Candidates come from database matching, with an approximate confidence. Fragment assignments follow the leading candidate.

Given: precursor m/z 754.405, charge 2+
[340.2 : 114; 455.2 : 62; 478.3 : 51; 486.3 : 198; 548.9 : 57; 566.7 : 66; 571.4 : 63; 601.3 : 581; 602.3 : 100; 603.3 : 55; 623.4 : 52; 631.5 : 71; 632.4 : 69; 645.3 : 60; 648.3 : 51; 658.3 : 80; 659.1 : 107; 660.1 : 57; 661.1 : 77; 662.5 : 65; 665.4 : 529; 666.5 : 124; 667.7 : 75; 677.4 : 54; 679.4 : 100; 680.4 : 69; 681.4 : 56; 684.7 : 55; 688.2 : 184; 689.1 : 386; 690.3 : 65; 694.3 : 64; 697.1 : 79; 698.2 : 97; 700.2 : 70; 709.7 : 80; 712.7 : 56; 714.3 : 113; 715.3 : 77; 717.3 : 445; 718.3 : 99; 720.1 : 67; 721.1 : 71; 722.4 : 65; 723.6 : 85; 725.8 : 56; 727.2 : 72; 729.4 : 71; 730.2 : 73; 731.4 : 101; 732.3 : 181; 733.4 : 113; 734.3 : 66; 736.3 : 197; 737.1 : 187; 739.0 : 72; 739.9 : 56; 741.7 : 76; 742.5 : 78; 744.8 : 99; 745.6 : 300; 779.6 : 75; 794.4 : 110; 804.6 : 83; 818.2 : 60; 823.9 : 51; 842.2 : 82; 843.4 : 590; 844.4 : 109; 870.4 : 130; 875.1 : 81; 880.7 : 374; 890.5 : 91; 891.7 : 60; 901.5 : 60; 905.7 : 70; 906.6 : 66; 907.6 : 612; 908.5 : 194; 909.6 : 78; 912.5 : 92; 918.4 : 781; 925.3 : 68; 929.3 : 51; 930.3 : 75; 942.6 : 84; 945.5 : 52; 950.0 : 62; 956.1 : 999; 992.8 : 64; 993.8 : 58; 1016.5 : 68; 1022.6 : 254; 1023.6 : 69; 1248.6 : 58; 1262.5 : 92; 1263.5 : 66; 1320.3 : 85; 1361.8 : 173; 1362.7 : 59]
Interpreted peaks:
- 907.6: b8
- 843.4: y7
- 601.3: y5
- 665.4: b6
- 745.6: precursor-H2O++
- 1022.6: b9
- 486.3: y4
- 908.5: b8 iso1
- 1361.8: b12
- 666.5: b6 iso1
- 714.3: y6
- 794.4: b7
- 844.4: y7 iso1
- 602.3: y5 iso1
- 890.5: b8-NH3
- 942.6: y8
- 1023.6: b9 iso1
- 891.7: b8-NH3 iso1
- 1362.7: b12 iso1
- 648.3: b6-NH3
Ranked matches:
1) LQPLNVEIDPEIQ [almost certain, 99%]
PTMs: none
Calculated mass: 1506.7930 Da
Explained intensity: 33%
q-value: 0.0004
Specificity: one end was not made by the enzyme
Stretches of unproven order: L1-N5, P10-I12

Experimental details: The sample comes from Homo sapiens. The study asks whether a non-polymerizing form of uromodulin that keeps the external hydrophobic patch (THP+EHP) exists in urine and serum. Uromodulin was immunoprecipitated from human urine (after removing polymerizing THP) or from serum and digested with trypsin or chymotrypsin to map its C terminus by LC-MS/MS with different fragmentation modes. Experimental condition: method: Orbitrap Fusion Lumos, chymotrypsin digest, CID. Peptides were produced with chymotrypsin as the protease. The data were collected using CID fragmentation. Fragment m/z values are accurate only to about 0.5.